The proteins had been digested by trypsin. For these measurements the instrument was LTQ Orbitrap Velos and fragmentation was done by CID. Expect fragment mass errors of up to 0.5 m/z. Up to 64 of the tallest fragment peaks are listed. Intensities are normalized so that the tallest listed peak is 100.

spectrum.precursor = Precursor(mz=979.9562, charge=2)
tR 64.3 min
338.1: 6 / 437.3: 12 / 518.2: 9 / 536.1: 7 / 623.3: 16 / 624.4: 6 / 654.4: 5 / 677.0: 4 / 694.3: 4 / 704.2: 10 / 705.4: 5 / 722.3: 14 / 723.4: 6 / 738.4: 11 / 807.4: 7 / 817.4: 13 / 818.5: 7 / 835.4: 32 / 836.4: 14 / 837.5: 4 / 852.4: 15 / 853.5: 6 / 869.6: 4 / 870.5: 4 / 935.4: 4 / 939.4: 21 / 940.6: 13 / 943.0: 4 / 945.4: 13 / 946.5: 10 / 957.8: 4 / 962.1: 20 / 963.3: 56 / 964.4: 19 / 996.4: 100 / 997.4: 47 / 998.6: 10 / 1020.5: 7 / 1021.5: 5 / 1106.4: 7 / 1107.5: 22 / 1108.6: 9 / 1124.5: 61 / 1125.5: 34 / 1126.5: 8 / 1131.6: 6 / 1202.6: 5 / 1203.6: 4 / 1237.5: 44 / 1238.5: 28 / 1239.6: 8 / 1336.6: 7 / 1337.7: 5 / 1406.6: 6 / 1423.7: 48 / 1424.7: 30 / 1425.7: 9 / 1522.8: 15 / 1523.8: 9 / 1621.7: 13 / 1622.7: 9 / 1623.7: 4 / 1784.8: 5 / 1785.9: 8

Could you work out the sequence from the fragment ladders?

The precursor is at m/z 979.9562, its charge is 2+, and its neutral mass is 1957.898 Da.

Start at 19.018 (water plus a proton) and follow the y series from the C-terminus:
y2 338.1: +319.1 = possibly R + Y (order not shown)
y3 437.3: +99.2 = V
y4 623.3: +186.0 = W
y5 738.4: +115.1 = D
y6 852.4: +114.0 = N
y7 939.4: +87.0 = S
y8 996.4: +57.0 = G
y9 1124.5: +128.1 = K/Q
y10 1237.5: +113.0 = L/I
y11 1423.7: +186.2 = W
y12 1522.8: +99.1 = V
From the end of the y ladder to the whole peptide (MH+): 436.1 = a gap that this step does not resolve

With a proton (1.007) as the starting point, the b ladder from the N-terminus reads:
b? 536.1: +535.1 = a gap that this step does not resolve
b? 722.3: +186.2 = W
b? 835.4: +113.1 = L/I
b? 963.3: +127.9 = K/Q
b? 1020.5: +57.2 = G
b? 1107.5: +87.0 = S
b? 1336.6: +229.1 = possibly D + N, or K/Q + T (order not shown)
b? 1621.7: +285.1 = possibly E + R, or V + W (order not shown)
b? 1784.8: +163.1 = Y
Step from the last b ion to MH+ less water: 156.1 = R

These singly charged ions give only part of the sequence: {436.1}VWL(K/Q)GSNDWVYR. L is written for L/I.

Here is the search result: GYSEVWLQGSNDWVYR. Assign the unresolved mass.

Gap 436.1 -> GYSE (436.159)
Total: 1957.896 Da calculated, 1957.898 Da from the precursor.

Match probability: 99%
Fragment annotation:
| m/z | ion |
|---|---|
| 996.4 | y8 |
| 1124.5 | y9 |
| 963.3 | b8 |
| 1423.7 | y11 |
| 997.4 | y8 isotope |
| 1237.5 | y10 |
| 1125.5 | y9 isotope |
| 835.4 | b7 |
| 1424.7 | y11 isotope |
| 1238.5 | y10 isotope |
| 1107.5 | b10 |
| 939.4 | y7 |
| 964.4 | b8 isotope |
| 623.3 | y4 |
| 1522.8 | y12 |
| 852.4 | y6 |
| 836.4 | b7 isotope |
| 722.3 | b6 |
| 940.6 | y7 isotope |
| 1621.7 | b14 |
| 945.4 | b8-H2O |
| 817.4 | b7-H2O or y13-H2O²⁺ |
| 437.3 | y3 |
| 738.4 | y5 |
| 704.2 | b6-H2O |
| 1622.7 | b14 isotope |
| 518.2 | b5-H2O |
| 1108.6 | b10 isotope |
| 1523.8 | y12 isotope |
| 807.4 | a7 |
| 536.1 | b5 |
| 1336.6 | b12 |
| 1106.4 | y9-H2O |
| 1020.5 | b9 |
| 723.4 | b6 isotope |
| 853.5 | y6 isotope |
| 1406.6 | y11-NH3 |
| 338.1 | y2 |
| 624.4 | y4 isotope |
| 1337.7 | b12 isotope |
| 705.4 | b6-H2O isotope |
| 1021.5 | b9 isotope |
| 1784.8 | b15 |
| 694.3 | a6 |
| 935.4 | a8 |